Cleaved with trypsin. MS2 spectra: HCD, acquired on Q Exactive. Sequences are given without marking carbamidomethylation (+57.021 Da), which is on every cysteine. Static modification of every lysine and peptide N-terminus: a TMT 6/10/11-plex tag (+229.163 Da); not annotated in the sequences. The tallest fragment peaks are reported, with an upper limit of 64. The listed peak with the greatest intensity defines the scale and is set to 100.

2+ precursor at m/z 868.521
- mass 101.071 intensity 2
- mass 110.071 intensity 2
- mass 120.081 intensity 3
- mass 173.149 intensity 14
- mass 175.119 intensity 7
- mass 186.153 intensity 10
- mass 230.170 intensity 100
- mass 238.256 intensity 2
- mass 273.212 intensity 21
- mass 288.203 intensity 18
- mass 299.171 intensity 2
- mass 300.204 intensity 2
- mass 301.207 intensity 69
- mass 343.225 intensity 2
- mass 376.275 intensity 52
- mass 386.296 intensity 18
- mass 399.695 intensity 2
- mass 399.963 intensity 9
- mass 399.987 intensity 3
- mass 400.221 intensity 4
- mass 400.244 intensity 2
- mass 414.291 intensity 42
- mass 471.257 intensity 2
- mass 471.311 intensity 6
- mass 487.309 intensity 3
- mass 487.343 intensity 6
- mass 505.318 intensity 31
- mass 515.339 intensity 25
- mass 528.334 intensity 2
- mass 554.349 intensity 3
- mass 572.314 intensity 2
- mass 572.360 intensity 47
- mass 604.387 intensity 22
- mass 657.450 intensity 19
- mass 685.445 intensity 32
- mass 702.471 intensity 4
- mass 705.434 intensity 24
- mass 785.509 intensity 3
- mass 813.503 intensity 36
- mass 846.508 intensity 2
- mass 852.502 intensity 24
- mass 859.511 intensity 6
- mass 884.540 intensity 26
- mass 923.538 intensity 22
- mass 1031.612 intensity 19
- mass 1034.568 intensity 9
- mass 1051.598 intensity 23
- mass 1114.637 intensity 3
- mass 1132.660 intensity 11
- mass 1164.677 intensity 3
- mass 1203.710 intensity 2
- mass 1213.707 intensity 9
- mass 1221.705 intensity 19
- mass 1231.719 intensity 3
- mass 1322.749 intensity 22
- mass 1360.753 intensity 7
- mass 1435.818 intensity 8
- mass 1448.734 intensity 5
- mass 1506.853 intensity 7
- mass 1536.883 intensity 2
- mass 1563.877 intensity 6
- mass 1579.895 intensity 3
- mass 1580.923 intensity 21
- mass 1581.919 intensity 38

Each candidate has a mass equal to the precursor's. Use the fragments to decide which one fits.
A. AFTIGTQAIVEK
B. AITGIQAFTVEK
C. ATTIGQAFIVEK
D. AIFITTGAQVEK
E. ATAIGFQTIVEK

Answer: B
Number of matched b and y ions: 8 for A, 20 for B, 8 for C, 10 for D and 8 for E.

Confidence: 99%
Fragment annotation:
- 376.28: y1
- 505.32: y2
- 604.39: y3
- 705.43: y4
- 852.50: y5
- 923.54: y6
- 1051.60: y7
- 1164.68: y8
- 1221.71: y9
- 1322.75: y10
- 301.21: b1
- 414.29: b2
- 515.34: b3
- 572.36: b4
- 685.45: b5
- 813.50: b6
- 884.54: b7
- 1031.61: b8
- 1132.66: b9
- 1231.72: b10
- 487.31: y2-H2O
- 1034.57: y7-NH3
- 554.35: b4-H2O
- 1114.64: b9-H2O
- 1213.71: b10-H2O
- 273.21: a1
- 386.30: a2
- 487.34: a3
- 657.45: a5
- 785.51: a6
- 859.51: prec-H2O++
- 299.17: int. GIQ
- 400.22: int. TGIQ
- 101.07: imm. Q
- 120.08: imm. F
- 230.17: whole tag